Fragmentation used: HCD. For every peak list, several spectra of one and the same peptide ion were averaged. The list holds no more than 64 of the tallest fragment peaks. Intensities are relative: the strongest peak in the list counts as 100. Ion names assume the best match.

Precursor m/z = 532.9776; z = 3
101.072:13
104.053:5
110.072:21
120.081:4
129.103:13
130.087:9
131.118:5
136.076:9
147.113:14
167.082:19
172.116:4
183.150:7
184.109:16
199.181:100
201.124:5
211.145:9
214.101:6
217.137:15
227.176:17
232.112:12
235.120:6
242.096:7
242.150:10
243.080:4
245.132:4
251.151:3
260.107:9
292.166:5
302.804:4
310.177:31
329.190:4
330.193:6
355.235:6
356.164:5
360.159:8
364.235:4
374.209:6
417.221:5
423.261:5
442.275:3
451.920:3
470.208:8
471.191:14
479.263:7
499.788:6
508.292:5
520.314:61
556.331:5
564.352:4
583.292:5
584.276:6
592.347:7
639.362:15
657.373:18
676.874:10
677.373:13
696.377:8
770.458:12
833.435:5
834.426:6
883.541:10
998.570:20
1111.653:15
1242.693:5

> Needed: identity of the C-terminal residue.
K = lysine.

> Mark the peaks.
147.113 (y1+), 310.177 (y2+), 423.261 (y3+), 520.314 (y4+), 657.373 (y5+), 329.190 (y5++), 770.458 (y6+), 883.541 (y7+), 442.275 (y7++), 998.570 (y8+), 499.788 (y8++), 1111.653 (y9+), 556.331 (y9++), 1242.693 (y10+), 227.176 (b2+), 355.235 (b3+), 129.103 (y1-H2O+), 130.087 (y1-NH3+), 292.166 (y2-H2O+), 676.874 (y11-H2O++), 677.373 (y11-NH3++), 696.377 (b6-H2O+), 199.181 (a2+), 183.150 (internal PI-CO), 211.145 (internal PI), 217.137 (internal ML-CO), 232.112 (internal QM-CO), 235.120 (internal HP), 242.150 (internal IQ), 245.132 (internal ML), 251.151 (internal LH), 260.107 (internal QM), 360.159 (internal MLD), 364.235 (internal LLH), 374.209 (internal PIY), 479.263 (internal DLLH), 101.072 (imm(Q)), 104.053 (imm(M)), 110.072 (imm(H)), 136.076 (imm(Y))

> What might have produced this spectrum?
LIQMLDLLHPIYK
Estimated confidence: secure

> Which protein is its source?
S-adenosylmethionine synthase (metK, P0A817), residues 341 to 353.

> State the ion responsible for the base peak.
Ion a2+ is the peak at m/z 199.181: the first 2 residues (LI), charge 1+, minus CO.

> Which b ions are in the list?
b2 and b3.